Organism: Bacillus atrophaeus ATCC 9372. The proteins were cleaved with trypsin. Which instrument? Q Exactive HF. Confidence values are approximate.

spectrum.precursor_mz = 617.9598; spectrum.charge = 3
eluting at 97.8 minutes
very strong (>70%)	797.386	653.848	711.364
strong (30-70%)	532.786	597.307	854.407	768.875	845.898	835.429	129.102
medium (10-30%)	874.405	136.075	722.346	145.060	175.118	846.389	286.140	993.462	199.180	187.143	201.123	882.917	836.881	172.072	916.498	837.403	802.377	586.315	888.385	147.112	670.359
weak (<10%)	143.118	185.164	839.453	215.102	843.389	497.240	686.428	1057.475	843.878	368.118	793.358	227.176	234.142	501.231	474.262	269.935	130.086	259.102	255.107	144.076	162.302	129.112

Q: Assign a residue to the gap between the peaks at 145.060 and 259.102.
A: The gap amounts to 114.042; the matching residue is asparagine (N) at residue mass 114.043.

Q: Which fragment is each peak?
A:
- y1, 175.118
- y8^2, 532.786
- y9^2, 597.307
- y10^2, 653.848
- y11^2, 711.364
- y12^2, 768.875
- y13^2, 797.386
- y14^2, 854.407
- y15^2, 882.917
- b2, 145.060
- b3, 259.102
- y5-NH3, 670.359
- y7-NH3, 916.498
- y14-NH3^2, 845.898
- y15-NH3^2, 874.405
- GN-CO internal, 144.076
- GN internal, 172.072
- Imm-R, 129.112

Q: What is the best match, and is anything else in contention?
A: SGNGDDLEMFVQEVRR
P(correct): 0.99

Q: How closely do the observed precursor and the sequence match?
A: Computed m/z 617.9600, giving -0.3 ppm error.

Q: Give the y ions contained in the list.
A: y1, y8, y9, y10, y11, y12, y13, y14 and y15.